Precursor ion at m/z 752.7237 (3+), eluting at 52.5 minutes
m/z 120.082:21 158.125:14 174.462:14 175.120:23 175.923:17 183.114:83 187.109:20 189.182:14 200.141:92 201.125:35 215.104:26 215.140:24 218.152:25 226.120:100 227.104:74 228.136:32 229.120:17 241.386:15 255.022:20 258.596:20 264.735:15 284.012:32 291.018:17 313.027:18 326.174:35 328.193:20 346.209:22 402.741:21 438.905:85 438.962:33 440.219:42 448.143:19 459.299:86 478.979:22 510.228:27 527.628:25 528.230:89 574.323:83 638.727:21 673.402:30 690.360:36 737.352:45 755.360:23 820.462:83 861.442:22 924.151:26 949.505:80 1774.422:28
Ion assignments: 218.152 -> y2+, 346.209 -> y3+, 459.299 -> y4+, 574.323 -> y5+, 820.462 -> y7+, 949.505 -> y8+, 228.136 -> b2+, 755.360 -> b7+, 201.125 -> y2-NH3+, 328.193 -> y6-H2O++, 737.352 -> b7-H2O+, 200.141 -> a2+, 326.174 -> int(VPE), 440.219 -> int(DPQV), 528.230 -> int(PEVSD), 120.082 -> Imm-F
Matches:
  QVPEVSDPQVDLEFVDLQAK: high
Calculated monoisotopic mass: 2255.1321 Da
Mass error: +7.6 ppm
Bond coverage: 8 of 19
Protein's organism: Homo sapiens
Residues the ladder does not order: Q1-V2, P3-D7, P8-L12, F14-V15, A19-K20

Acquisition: Source organism: Homo sapiens. Method used for fragmentation: HCD.